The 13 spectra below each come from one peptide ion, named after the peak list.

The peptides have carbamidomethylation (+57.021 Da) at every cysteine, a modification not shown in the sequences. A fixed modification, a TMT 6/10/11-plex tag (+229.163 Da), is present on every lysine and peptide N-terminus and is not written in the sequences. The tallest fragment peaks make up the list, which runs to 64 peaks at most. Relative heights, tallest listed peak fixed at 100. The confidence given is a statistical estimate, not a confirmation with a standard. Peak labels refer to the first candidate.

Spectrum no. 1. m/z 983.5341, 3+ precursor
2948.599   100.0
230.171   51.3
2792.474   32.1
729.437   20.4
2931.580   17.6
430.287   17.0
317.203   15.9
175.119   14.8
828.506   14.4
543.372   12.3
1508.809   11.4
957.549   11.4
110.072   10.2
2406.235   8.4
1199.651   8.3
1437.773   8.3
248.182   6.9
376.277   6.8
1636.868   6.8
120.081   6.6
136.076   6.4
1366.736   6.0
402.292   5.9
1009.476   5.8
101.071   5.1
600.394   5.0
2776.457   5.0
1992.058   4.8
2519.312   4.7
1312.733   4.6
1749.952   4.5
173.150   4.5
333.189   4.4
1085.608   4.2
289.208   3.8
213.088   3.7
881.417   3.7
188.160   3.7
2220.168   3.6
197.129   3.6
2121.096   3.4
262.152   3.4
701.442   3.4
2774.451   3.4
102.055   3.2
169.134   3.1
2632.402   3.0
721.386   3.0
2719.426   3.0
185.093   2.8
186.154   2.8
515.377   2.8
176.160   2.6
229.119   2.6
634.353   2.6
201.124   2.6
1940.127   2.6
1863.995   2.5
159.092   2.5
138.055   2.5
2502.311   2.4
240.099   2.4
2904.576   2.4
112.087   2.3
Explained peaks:
y1	175.119
y2	262.152
y3	333.189
y6	634.353
y7	721.386
y8	881.417
y9	1009.476
y10	1366.736
y11	1437.773
y12	1508.809
y13	1636.868
y14	1749.952
y15	1863.995
y16	1992.058
y17	2121.096
y18	2220.168
y20	2406.235
y21	2519.312
y22	2632.402
b1	317.203
b2	430.287
b3	543.372
b4	600.394
b5	729.437
b6	828.506
b7	957.549
b8	1085.608
b9	1199.651
b10	1312.733
b14	1940.127
y21-NH3	2502.311
a1	289.208
a2	402.292
a3	515.377
a5	701.442
prec	2948.599
internal-EV-CO	201.124
internal-EV	229.119
imm. Q	101.071
imm. E	102.055
imm. R-NH3	112.087
whole tag	230.171
Candidate peptides:
- SLLGEVEQNLQAAKQCSSTLASR (prob. 99%)
Mods: only the fixed ones; Calculated mass: 2947.5803 Da; Precursor mass error: +0.1 ppm; Neutral mass: 2947.580 Da; Order not shown by the fragments: S18-L20

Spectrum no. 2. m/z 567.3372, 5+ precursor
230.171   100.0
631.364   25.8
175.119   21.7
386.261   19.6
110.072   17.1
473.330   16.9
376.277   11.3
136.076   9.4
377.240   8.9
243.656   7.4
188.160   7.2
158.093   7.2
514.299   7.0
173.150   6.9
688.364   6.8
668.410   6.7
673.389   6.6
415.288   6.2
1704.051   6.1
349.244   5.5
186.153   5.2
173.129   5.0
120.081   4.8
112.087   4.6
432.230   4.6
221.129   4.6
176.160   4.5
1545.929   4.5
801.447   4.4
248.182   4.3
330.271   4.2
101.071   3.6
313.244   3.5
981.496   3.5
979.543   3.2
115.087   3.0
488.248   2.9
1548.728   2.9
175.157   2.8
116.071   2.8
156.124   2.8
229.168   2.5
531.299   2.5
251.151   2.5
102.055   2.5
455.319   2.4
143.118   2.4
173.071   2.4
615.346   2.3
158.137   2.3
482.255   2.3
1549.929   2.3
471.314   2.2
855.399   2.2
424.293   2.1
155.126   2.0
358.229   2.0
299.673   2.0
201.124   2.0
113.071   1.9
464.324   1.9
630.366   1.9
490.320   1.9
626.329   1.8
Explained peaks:
y1	376.277
y2	473.330
b1	377.240
b2	514.299
b3	615.346
b5	801.447
y2-H2O	455.319
a1	349.244
imm. Q	101.071
imm. E	102.055
imm. H	110.072
imm. F	120.081
whole tag	230.171
Candidate peptides:
- FHTVSGSKCEIKVAQPK (prob. 90%)
Mods: only the fixed ones; Calculated mass: 2831.6503 Da; Precursor mass error: -0.2 ppm; Neutral mass: 2831.650 Da; Order not shown by the fragments: V4-S5, G6-Q15

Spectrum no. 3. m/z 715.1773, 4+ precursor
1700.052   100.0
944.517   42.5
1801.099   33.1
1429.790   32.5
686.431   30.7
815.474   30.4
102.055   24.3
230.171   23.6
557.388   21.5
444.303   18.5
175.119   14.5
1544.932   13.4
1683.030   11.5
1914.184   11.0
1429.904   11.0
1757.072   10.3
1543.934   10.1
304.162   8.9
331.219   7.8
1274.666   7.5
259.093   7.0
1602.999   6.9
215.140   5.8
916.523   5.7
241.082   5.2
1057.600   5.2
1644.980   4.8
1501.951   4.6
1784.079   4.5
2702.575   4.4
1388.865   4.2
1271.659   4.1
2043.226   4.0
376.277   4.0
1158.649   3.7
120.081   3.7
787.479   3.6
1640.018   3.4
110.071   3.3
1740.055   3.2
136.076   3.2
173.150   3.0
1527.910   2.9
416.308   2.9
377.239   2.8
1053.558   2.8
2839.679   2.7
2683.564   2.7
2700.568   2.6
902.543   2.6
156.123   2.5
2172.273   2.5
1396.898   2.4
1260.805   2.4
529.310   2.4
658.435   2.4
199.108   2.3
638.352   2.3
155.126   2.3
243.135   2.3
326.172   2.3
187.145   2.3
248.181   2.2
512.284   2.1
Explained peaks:
y1	175.119
y2	304.162
y6	1260.805
y7	1388.865
y8	1501.951
y9	1602.999
y10	1700.052
y11	1801.099
y12	1914.184
y13	2043.226
y14	2172.273
b1	331.219
b2	444.303
b3	557.388
b4	686.431
b5	815.474
b6	944.517
b7	1057.600
b8	1158.649
b17	2683.564
y10-NH3	1683.030
y11-NH3	1784.079
a2	416.308
a4	658.435
a5	787.479
a6	916.523
internal-IT-CO	187.145
internal-TP	199.108
internal-IT	215.140
internal-EE-H2O	241.082
internal-LE	243.135
internal-EE	259.093
imm. E	102.055
whole tag	230.171
Candidate peptides:
- TILEEEITPTIQKLKEER (prob. 99%)
Mods: only the fixed ones; Calculated mass: 2856.6781 Da; Precursor mass error: +0.7 ppm; Neutral mass: 2856.680 Da; Order not shown by the fragments: K13-E16

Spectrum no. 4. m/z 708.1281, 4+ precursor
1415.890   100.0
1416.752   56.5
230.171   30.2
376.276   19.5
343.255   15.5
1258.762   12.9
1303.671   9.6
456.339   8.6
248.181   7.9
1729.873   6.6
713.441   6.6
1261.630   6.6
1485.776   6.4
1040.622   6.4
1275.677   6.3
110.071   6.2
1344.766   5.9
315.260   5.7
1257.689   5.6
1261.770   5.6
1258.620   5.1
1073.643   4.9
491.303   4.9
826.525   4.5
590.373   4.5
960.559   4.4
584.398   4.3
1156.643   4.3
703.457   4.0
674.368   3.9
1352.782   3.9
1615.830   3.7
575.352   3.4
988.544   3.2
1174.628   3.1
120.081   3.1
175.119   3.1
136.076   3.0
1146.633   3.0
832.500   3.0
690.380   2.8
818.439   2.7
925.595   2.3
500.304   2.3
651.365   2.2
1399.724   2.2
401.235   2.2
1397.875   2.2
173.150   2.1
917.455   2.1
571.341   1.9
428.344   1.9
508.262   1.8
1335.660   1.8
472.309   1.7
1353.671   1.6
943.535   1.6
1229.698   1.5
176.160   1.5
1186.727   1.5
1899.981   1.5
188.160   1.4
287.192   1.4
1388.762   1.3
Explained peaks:
y1	175.119
y5	575.352
y6	690.380
y7	818.439
y9	988.544
b2	508.262
b5	1156.643
b6	1257.689
b8	1485.776
b18-H2O^2	1275.677
a6	1229.698
imm. Y	136.076
whole tag	230.171
Candidate peptides:
- YDQYKTPMENIGLQDSLLSR (prob. 90%)
Mods: only the fixed ones; Calculated mass: 2828.4784 Da; Precursor mass error: +1.7 ppm; Neutral mass: 2828.483 Da; Order not shown by the fragments: Y1-D2, Q3-K5, P7-M8, E9-I11, G12-L13, S16-S19

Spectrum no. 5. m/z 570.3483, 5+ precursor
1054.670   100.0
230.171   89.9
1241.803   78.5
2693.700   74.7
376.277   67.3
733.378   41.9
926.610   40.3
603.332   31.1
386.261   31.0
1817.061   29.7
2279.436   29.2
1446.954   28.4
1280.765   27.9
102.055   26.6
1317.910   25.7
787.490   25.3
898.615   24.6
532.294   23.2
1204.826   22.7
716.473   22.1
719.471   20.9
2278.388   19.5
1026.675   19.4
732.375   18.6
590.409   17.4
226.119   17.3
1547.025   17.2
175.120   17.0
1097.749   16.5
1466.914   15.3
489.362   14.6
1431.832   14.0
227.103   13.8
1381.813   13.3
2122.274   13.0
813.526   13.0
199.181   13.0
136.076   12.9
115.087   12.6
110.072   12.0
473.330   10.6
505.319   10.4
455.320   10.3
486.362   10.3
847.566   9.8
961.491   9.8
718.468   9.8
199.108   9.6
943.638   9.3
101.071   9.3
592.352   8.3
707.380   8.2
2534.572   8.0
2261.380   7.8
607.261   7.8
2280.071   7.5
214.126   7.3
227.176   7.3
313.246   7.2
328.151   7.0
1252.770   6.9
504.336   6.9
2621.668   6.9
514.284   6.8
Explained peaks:
y1	376.277
y2	504.336
y5	787.490
y7	1241.803
y9	1466.914
b2	716.473
b3	813.526
b4	926.610
b5	1054.670
b7	1280.765
b8	1381.813
a4	898.615
a5	1026.675
a7	1252.770
internal-PET	328.151
imm. Q	101.071
imm. E	102.055
whole tag	230.171
Candidate peptides:
- KEPIQPETPQPKPSVQK (prob. 99%)
Mods: only the fixed ones; Calculated mass: 2846.7041 Da; Precursor mass error: +0.4 ppm; Neutral mass: 2846.705 Da; Order not shown by the fragments: K1-E2, P6-E7, P9-Q10, P11-K12, P13-V15

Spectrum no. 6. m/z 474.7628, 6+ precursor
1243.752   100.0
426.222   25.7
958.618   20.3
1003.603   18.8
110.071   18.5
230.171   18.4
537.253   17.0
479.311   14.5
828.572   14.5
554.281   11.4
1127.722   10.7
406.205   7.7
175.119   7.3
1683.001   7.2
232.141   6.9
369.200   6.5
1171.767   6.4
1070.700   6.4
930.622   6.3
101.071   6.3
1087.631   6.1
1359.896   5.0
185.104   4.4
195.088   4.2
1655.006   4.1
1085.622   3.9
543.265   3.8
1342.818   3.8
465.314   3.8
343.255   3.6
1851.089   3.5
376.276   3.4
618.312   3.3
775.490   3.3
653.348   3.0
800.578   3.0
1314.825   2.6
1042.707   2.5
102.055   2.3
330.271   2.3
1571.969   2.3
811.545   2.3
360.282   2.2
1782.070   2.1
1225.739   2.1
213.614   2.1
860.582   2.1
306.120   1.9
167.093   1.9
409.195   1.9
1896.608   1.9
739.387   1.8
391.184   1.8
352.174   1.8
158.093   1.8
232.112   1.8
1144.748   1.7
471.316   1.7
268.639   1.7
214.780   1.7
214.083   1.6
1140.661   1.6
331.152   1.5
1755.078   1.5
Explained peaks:
y1	175.119
y4	406.205
y5	543.265
b3	775.490
b5	1003.603
b6	1140.661
b9	1683.001
b10	1782.070
y1-NH3	158.093
y7-CH4SO	739.387
a9	1655.006
imm. Q	101.071
imm. H	110.071
whole tag	230.171
Candidate peptides:
- KMGIDHKGQVCVM(ox)IHSGSR (prob. 90%)
Mods: oxidation on M13; Calculated mass: 2842.5337 Da; Precursor mass error: -0.2 ppm; Neutral mass: 2842.533 Da; Order not shown by the fragments: K1-G3, I4-D5, K7-Q9, C11-I14, S16-S18

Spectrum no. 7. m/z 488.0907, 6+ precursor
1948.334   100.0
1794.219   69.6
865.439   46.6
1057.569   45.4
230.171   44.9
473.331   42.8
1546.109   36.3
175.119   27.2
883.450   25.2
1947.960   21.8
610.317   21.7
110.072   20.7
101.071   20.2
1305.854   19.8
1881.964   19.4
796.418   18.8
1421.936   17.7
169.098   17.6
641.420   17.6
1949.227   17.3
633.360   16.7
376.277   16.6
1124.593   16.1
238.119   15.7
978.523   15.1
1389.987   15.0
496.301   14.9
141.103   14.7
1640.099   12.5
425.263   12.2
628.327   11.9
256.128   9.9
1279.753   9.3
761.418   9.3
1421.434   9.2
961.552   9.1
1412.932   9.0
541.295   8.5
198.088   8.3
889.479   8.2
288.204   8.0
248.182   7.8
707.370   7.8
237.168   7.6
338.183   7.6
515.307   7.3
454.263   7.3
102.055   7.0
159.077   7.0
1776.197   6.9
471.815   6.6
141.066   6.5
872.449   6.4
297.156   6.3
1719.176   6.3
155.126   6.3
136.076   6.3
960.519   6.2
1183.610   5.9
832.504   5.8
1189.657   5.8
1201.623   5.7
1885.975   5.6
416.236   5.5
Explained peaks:
y1	175.119
y2	288.204
y3	425.263
y4	496.301
y5	633.360
y6	761.418
y7	889.479
y8	960.519
y9	1057.569
y11	1201.623
b2	454.263
b3	541.295
b4	628.327
b6	796.418
b7	883.450
b9	1124.593
y7-NH3	872.449
y11-H2O	1183.610
b4-H2O	610.317
b5-H2O	707.370
b7-H2O	865.439
b8-H2O	978.523
internal-SPA-H2O	238.119
internal-SPA	256.128
internal-PAQ	297.156
imm. Q	101.071
imm. H	110.072
whole tag	230.171
Candidate peptides:
- SHSSPASLQLGTGAGAAGSPAQQHAHLR (prob. 99%)
Mods: only the fixed ones; Calculated mass: 2922.5012 Da; Precursor mass error: -0.2 ppm; Neutral mass: 2922.501 Da; Order not shown by the fragments: S1-H2, P5-A6, L8-Q9, L10-A17, G18-S19

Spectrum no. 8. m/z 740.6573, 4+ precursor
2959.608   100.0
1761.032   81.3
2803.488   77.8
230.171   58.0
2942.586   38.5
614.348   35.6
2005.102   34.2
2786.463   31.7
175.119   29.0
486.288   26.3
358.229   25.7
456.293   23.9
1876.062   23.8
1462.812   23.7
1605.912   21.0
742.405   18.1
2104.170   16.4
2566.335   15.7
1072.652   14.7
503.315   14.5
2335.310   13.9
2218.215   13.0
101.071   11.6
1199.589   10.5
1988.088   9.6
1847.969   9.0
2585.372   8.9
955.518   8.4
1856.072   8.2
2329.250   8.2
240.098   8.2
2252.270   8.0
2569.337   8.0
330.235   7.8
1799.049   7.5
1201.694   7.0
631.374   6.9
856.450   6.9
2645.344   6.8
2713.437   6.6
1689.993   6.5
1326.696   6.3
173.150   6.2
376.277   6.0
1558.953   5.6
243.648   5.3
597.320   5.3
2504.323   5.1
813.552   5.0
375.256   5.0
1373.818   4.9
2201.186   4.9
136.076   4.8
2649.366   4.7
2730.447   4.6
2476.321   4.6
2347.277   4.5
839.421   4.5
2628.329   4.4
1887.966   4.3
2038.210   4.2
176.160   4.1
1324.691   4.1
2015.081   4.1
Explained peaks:
y1	175.119
y4	456.293
y5	813.552
y7	1072.652
y8	1201.694
y9	1558.953
y10	1689.993
y11	1761.032
y12	1876.062
y13	2005.102
y14	2104.170
y15	2218.215
b1	358.229
b2	486.288
b3	614.348
b4	742.405
b5	856.450
b6	955.518
b8	1199.589
b12	1887.966
b15	2504.323
y13-NH3	1988.088
y15-NH3	2201.186
y16-NH3	2329.250
y18-NH3	2585.372
b3-NH3	597.320
b5-NH3	839.421
a1	330.235
a15	2476.321
prec	2959.608
imm. Q	101.071
whole tag	230.171
Candidate peptides:
- QQQQNVEDAMKEMQKPLAR (prob. 99%)
Mods: only the fixed ones; Calculated mass: 2958.5988 Da; Precursor mass error: +0.4 ppm; Neutral mass: 2958.600 Da; Order not shown by the fragments: M13-Q14, P16-A18

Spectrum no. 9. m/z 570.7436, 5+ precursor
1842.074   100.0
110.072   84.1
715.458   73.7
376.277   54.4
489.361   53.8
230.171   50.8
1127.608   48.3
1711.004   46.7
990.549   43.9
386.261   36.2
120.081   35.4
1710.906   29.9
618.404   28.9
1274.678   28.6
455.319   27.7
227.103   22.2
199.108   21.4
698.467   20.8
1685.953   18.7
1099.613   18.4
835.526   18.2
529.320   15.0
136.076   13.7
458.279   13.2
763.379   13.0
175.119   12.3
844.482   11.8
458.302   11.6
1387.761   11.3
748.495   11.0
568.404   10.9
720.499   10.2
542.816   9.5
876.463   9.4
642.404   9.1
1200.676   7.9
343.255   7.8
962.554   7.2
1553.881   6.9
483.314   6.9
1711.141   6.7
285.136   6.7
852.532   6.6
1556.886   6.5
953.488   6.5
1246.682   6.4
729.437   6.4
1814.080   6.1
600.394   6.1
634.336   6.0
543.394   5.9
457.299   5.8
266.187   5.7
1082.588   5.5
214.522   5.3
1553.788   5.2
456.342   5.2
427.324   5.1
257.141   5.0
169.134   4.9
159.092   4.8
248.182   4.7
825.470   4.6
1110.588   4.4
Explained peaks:
y1	376.277
y2	489.361
y3	618.404
y4	715.458
b1	343.255
b2	458.279
b3	529.320
b4	642.404
b5	729.437
b7	990.549
b8	1127.608
b9	1274.678
b10	1387.761
b12	1842.074
y3-H2O	600.394
b8-NH3	1110.588
a7	962.554
a8	1099.613
a9	1246.682
a12	1814.080
internal-PE-CO	199.108
internal-PE	227.103
internal-FH-CO	257.141
internal-FH	285.136
internal-PK-CO	427.324
internal-PK	455.319
internal-IPK	568.404
internal-PKPPV	748.495
imm. H	110.072
imm. F	120.081
whole tag	230.171
Candidate peptides:
- LDALSNFHFIPKPPVPEIK (prob. 99%)
Mods: only the fixed ones; Calculated mass: 2848.6824 Da; Precursor mass error: -0.3 ppm; Neutral mass: 2848.682 Da; Order not shown by the fragments: N6-F7, P11-K12, P13-V15

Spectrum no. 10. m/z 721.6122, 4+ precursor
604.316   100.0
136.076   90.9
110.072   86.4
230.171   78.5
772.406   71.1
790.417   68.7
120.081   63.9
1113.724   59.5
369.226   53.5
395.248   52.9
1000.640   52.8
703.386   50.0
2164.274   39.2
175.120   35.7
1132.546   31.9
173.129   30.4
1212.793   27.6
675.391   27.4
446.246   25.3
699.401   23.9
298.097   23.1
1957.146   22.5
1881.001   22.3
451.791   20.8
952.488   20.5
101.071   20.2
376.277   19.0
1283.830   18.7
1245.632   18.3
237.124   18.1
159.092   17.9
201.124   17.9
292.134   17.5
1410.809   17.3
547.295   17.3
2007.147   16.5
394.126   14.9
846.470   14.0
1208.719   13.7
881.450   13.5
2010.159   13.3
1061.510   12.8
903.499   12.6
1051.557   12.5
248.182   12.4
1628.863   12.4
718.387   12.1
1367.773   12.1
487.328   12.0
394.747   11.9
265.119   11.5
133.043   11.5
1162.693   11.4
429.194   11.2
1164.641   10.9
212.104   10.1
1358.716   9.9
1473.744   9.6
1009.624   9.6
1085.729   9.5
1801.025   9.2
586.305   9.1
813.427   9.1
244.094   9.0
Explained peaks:
y2	292.134
y3	429.194
y6	1061.510
y7	1132.546
y8	1245.632
y9	1358.716
y10	1473.744
b2	446.246
b3	547.295
b4	604.316
b5	703.386
b6	790.417
b7	903.499
b4-H2O	586.305
b6-H2O	772.406
a5	675.391
internal-YDD	394.126
imm. Q	101.071
imm. H	110.072
imm. C(cam)	133.043
imm. Y	136.076
whole tag	230.171
Candidate peptides:
- TDTGVSLQTYDDLLAKDCHCI (prob. 99%)
Mods: only the fixed ones; Calculated mass: 2882.4196 Da; Precursor mass error: +0.0 ppm; Neutral mass: 2882.420 Da; Order not shown by the fragments: T1-D2, Q8-D11, K16-C18, C20-I21

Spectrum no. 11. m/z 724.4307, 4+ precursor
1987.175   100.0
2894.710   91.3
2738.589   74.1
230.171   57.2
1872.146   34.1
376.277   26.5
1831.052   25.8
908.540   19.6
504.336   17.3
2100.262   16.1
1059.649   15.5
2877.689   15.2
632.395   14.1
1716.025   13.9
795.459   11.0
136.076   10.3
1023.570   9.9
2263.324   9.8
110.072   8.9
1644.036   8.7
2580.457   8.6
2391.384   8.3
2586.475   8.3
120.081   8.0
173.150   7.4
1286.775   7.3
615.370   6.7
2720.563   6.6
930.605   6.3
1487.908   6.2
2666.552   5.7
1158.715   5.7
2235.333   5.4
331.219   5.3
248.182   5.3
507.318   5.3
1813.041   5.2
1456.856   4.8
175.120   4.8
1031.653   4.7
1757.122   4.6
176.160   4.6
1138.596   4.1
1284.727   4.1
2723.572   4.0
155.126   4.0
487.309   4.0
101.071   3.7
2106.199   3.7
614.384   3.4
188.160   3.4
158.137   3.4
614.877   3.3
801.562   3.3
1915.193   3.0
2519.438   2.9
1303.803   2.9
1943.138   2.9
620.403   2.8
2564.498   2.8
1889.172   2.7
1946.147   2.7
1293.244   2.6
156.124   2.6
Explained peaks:
y1	376.277
y2	504.336
y3	632.395
y4	795.459
y5	908.540
y6	1023.570
y7	1138.596
y15	2564.498
b1	331.219
b3	801.562
b4	930.605
b5	1059.649
b6	1158.715
b7	1286.775
b8	1644.036
b9	1757.122
b10	1872.146
b11	1987.175
b12	2100.262
b13	2263.324
b14	2391.384
b15	2519.438
y2-NH3	487.309
y3-H2O	614.384
y3-NH3	615.370
a5	1031.653
a13	2235.333
prec	2894.710
imm. Q	101.071
imm. Y	136.076
whole tag	230.171
Candidate peptides:
- TLKEEVQKLDDLYQQK (prob. 99%)
Mods: only the fixed ones; Calculated mass: 2893.6936 Da; Precursor mass error: +0.0 ppm; Neutral mass: 2893.694 Da; Order not shown by the fragments: L2-K3

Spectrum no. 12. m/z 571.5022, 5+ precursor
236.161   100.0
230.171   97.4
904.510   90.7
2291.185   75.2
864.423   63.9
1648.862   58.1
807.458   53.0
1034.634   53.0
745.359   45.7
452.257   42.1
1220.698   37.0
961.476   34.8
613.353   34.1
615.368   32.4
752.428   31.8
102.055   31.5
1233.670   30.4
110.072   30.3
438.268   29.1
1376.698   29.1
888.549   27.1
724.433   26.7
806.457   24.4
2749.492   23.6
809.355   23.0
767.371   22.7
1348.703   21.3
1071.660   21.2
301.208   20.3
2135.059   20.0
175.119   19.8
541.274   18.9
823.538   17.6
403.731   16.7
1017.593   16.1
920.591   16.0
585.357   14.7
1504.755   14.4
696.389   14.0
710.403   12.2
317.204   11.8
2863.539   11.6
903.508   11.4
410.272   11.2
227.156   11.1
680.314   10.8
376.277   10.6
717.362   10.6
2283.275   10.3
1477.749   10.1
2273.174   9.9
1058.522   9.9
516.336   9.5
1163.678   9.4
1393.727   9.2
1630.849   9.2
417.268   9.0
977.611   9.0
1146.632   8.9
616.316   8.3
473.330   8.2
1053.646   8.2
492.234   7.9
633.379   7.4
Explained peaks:
y1	376.277
y2	473.330
y5	823.538
y6	920.591
y7	977.611
y8	1034.634
y9	1163.678
y10	1220.698
b1	301.208
b2	438.268
b10	1376.698
b11	1504.755
a2	410.272
a10	1348.703
imm. E	102.055
imm. H	110.072
whole tag	230.171
Candidate peptides:
- AHPCLRPEGEQEGEGGPPPRPK (prob. 99%)
Mods: only the fixed ones; Calculated mass: 2852.4757 Da; Precursor mass error: -0.4 ppm; Neutral mass: 2852.475 Da; Order not shown by the fragments: P3-E10, P18-R20

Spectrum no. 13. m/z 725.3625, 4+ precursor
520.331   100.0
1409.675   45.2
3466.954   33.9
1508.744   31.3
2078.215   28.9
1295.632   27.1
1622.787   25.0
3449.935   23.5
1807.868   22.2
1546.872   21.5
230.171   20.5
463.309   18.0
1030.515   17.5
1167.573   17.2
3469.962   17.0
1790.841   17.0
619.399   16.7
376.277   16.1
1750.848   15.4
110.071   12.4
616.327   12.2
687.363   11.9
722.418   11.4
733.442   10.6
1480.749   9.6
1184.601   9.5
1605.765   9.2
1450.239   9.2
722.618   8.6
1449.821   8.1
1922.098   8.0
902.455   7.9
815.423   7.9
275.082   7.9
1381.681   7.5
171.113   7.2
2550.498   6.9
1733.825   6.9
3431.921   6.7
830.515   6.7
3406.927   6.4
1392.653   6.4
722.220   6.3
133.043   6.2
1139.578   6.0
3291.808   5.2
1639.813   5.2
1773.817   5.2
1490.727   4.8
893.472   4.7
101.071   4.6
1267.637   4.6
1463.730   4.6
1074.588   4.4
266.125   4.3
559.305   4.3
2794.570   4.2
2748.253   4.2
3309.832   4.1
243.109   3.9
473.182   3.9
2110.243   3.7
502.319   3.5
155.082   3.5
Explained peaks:
y1	376.277
y2	463.309
y3	520.331
y4	619.399
y5	733.442
y6	893.472
b4	559.305
b5	616.327
b6	687.363
b7	815.423
b8	902.455
b9	1030.515
b10	1167.573
b11	1295.632
b12	1409.675
b13	1508.744
b14	1622.787
b15	1750.848
b16	1807.868
y3-H2O	502.319
b12-NH3	1392.653
b13-H2O	1490.727
b14-NH3	1605.765
b15-NH3	1733.825
b16-NH3	1790.841
a10	1139.578
a11	1267.637
a12	1381.681
a13	1480.749
internal-GP	155.082
internal-QN	243.109
internal-QH	266.125
internal-CN	275.082
internal-PTCN	473.182
imm. Q	101.071
imm. H	110.071
imm. C(cam)	133.043
whole tag	230.171
Candidate peptides:
- TGNGGAQSQHQNVNQGPTCNVGSK (prob. 99%)
Mods: only the fixed ones; Calculated mass: 2897.4204 Da; Precursor mass error: +0.2 ppm; Neutral mass: 2897.421 Da; Order not shown by the fragments: T1-G4, P17-T18

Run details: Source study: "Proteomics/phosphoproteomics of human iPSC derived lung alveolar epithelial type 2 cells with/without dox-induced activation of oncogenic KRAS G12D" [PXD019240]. The sample material stems from Homo sapiens. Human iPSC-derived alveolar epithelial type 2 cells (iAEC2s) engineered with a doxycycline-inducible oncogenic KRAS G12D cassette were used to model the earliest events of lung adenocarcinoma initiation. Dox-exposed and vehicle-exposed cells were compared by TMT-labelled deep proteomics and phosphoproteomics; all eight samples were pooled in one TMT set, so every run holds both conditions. Proteins were cut into peptides with trypsin. The mass spectrometer used for acquisition was Q Exactive HF-X. Fragments with a clear isotope pattern were recalculated as singly charged ions.